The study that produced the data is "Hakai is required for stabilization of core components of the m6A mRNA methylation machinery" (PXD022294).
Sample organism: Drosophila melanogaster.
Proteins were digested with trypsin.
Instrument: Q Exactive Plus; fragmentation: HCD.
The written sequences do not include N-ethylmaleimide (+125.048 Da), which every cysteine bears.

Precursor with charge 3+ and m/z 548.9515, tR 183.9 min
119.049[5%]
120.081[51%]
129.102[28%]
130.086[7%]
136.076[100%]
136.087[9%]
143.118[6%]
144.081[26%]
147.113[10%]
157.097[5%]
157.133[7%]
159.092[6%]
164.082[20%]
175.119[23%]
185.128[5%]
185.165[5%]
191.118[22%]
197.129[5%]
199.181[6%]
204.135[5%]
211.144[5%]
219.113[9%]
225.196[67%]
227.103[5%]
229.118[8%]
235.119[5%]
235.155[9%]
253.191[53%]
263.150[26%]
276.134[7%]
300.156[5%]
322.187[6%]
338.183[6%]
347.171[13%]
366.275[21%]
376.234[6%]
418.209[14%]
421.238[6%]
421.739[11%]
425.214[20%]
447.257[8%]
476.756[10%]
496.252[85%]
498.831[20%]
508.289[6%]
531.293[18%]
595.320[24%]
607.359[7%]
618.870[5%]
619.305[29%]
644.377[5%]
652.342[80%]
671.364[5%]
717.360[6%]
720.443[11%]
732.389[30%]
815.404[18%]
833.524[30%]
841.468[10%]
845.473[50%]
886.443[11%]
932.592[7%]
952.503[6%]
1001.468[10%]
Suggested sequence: AFQALIDAYGVASYR
Assignment confidence: very high, 99%
Modified residues: none; Calculated mass: 1643.8308 Da; Precursor mass error: +1.2 ppm; Matched intensity: 50%; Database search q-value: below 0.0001; Organism: Drosophila melanogaster; Precursor neutral mass: 1643.833 Da
Peak labels: 136.076 [Y immonium] | 496.252 [y_4] | 652.342 [y_6] | 120.081 [F immonium] | 129.102 [int GV-CO] | 595.320 [y_5] | 175.119 [y_1] | 191.118 [a_2] | 425.214 [y_3] | 531.293 [b_5] | 815.404 [y_7] | 418.209 [b_4] | 347.171 [b_3] | 886.443 [y_8] | 1001.468 [y_9] | 219.113 [b_2] | 229.118 [int ID] | 276.134 [int FQ] | 157.133 [int AL-CO] | 338.183 [y_2] | 300.156 [int IDA] | 157.097 [int GV] | 185.128 [int AL] | 644.377 [b_6]